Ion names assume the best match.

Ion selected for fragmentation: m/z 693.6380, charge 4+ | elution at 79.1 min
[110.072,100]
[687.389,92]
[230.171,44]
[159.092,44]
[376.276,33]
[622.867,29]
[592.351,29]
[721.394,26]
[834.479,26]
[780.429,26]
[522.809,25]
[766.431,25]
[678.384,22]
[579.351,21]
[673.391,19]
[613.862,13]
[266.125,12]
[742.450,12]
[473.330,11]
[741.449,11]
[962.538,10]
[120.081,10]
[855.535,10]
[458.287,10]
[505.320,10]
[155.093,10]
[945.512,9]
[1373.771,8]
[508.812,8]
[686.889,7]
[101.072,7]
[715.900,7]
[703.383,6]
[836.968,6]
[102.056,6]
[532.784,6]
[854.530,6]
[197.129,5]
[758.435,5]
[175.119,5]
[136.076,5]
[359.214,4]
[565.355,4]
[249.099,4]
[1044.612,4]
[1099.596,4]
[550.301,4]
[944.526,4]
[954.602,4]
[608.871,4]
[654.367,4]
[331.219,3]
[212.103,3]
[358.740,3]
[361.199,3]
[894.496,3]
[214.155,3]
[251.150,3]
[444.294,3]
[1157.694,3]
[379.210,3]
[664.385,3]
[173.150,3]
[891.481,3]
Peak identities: y_1 +K(tmt) = 376.276, y_2 +E = 505.320, y_3 +S = 592.351, y_4 +E = 721.394, y_4²⁺ = 361.199, y_5 +L = 834.479, y_6 +Q = 962.538, y_7 +H = 1099.596, y_7²⁺ = 550.301, b_1 +(tmt)-E = 359.214, b_2²⁺ +K(tmt) = 358.740, b_4²⁺ +AQ = 458.287, b_5 +E = 1044.612, b_5²⁺ = 522.809, b_6 +L = 1157.694, b_6²⁺ = 579.351, b_7²⁺ +S = 622.867, b_8 +E = 1373.771, b_8²⁺ = 687.389, b_9²⁺ +W = 780.429, b_10²⁺ +I = 836.968, y_4-H2O = 703.383, y_6-H2O = 944.526, y_6-NH3 = 945.512, b_7-H2O²⁺ = 613.862, b_8-H2O²⁺ = 678.384, a_1 = 331.219, int(IH) = 251.150, int(HQ) = 266.125, int(IHQ) = 379.210, immonium Q = 101.072, immonium E = 102.056, immonium H = 110.072, immonium W = 159.092, cleaved tag = 230.171
Candidates, best first:
- (tmt)-EK(tmt)AQELSEWIHQLESEK(tmt) [0.99]
Modified residues: a TMT 6/10/11-plex tag on the N-terminus, a TMT 6/10/11-plex tag on K2 and a TMT 6/10/11-plex tag on K17
Elemental formula: C115[13C]12H202N27[15N]3O38
Bond coverage: 15 of 16
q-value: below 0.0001
Precursor neutral mass: 2770.523 Da

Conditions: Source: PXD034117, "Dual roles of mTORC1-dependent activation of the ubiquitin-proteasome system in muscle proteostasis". The sample is from Mus musculus. Conditions of this sample: material: skeletal muscle. The peptides result from digestion with trypsin. Tandem mass spectra were obtained on Q Exactive HF.